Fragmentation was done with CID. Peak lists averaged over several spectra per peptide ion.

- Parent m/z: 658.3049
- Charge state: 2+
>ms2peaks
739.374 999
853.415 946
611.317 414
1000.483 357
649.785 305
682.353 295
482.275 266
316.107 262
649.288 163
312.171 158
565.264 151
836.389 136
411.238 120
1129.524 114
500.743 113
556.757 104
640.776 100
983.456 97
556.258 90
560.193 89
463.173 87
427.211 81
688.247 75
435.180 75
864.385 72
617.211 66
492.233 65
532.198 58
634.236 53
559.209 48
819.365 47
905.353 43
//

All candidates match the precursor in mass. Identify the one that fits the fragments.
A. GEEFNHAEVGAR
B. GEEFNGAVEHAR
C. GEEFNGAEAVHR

Answer: C

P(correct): 99%
Fragment matches: {"312.171": "y2", "316.107": "b3", "411.238": "y3", "427.211": "y8(2+)", "435.180": "a4", "463.173": "b4", "482.275": "y4", "492.233": "y9-17(2+)", "500.743": "y9(2+)", "556.258": "y10-18(2+)", "556.757": "y10-17(2+)", "559.209": "b5-18", "560.193": "b5-17", "565.264": "y10(2+)", "611.317": "y5", "617.211": "b6-17", "634.236": "b6", "649.288": "prec-18(2+)", "649.785": "prec-17(2+)", "682.353": "y6", "688.247": "b7-17", "739.374": "y7", "836.389": "y8-17", "853.415": "y8", "905.353": "b9", "983.456": "y9-17", "1000.483": "y9", "1129.524": "y10"}